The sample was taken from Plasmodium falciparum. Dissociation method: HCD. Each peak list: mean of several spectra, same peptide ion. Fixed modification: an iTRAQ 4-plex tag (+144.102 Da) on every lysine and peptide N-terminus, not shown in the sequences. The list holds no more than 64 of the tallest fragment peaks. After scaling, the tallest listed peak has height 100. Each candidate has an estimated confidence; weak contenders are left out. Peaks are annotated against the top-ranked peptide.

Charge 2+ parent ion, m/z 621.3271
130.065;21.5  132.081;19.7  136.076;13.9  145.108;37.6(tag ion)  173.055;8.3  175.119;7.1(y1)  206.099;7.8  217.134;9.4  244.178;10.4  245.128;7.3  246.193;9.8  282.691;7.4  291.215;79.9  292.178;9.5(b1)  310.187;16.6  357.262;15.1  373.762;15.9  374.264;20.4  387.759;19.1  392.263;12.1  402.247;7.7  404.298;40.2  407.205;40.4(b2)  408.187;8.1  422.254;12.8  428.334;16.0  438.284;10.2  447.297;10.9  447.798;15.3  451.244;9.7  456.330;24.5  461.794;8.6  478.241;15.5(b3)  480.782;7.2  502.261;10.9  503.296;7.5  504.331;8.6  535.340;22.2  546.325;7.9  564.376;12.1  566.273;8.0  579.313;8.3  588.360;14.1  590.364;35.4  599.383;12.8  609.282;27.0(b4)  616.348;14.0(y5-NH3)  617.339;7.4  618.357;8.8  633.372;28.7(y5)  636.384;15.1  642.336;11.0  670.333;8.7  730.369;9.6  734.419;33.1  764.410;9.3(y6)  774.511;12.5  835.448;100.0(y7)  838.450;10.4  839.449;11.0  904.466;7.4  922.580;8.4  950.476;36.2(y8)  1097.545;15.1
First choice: FDAMPFTLR
ID confidence: 0.99
Modified residues: only the fixed ones
Elemental formula: C55[13C]3H88N13[15N]O14S
Calculated monoisotopic mass: 1240.6396 Da
Intensity explained: 30%
Bond coverage: 5 of 8